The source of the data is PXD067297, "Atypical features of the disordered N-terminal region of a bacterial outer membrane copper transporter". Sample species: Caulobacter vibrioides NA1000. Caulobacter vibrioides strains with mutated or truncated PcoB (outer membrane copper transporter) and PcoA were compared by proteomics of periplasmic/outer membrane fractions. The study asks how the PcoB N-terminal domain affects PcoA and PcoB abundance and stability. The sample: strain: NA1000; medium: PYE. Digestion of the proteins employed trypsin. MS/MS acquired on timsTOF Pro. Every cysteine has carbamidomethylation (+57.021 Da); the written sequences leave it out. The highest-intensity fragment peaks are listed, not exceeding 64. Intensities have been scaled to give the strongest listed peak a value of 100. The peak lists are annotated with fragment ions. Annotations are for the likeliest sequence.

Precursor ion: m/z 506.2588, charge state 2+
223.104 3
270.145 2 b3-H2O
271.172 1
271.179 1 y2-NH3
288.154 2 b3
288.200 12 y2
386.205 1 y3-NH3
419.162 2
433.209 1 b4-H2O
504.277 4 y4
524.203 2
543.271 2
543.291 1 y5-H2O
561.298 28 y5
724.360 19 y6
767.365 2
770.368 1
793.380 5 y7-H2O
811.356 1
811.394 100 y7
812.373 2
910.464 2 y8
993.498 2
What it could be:
* TVSYGTDIR - 99%
Modified residues: none | Chemical formula: C43H70N12O16 | Monoisotopic mass: 1010.5033 Da | Backbone bonds with an ion: 6 of 8 | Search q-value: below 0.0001 | Source protein: TonB-dependent receptor (CCNA_01042, A0A0H3C705) | Measured neutral mass: 1010.503 Da